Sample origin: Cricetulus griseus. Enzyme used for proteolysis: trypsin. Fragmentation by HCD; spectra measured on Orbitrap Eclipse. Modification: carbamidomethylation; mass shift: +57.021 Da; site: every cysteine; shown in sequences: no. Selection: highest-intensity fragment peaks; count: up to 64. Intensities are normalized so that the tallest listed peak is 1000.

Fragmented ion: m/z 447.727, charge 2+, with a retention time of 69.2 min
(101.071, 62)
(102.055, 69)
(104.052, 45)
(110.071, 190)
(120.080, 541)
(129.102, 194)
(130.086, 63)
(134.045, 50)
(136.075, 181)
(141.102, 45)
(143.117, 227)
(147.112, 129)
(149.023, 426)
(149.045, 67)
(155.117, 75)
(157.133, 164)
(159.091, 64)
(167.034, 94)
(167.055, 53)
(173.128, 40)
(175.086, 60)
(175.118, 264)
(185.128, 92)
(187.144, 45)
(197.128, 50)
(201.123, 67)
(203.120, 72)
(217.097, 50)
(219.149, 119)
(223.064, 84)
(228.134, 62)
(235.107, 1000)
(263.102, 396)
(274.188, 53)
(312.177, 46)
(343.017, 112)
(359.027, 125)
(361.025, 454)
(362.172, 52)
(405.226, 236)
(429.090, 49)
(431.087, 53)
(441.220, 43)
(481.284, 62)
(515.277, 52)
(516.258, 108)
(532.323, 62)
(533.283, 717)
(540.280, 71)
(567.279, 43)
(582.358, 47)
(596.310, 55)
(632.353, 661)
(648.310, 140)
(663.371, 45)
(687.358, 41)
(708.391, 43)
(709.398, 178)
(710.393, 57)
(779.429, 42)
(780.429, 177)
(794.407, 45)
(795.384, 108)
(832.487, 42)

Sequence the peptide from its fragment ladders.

The uncharged mass of the precursor at m/z 447.727 (2+) is 893.439 Da.

Reading from the C-terminal end, the y series starts at water plus a proton (19.018):
y1 175.118: +156.100 = R
y2 274.188: +99.070 = V
y3 405.226: +131.038 = M
y4 533.283: +128.057 = Q
y5 632.353: +99.070 = V
y6 779.429: +147.076 = F
Taking the last y ion from MH+ leaves 115.02 = D

b ions in order from the N-terminus, measured from a proton (1.007):
b2 263.102: +262.095 = a gap, perhaps D + F, or M + M
b3 362.172: +99.070 = V

Answer: the peptide is DFVQMVR, with calculated mass 893.443 Da.

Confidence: 99%
Peak assignments: 235.11 [a2+]; 533.28 [y4+]; 632.35 [y5+]; 120.08 [imm F]; 263.10 [b2+]; 175.12 [y1+]; 405.23 [y3+]; 516.26 [y4-NH3+]; 228.13 [VQ internal]; 101.07 [imm Q]; 274.19 [y2+]; 515.28 [y4-H2O+]; 362.17 [b3+]; 104.05 [imm M]; 779.43 [y6+]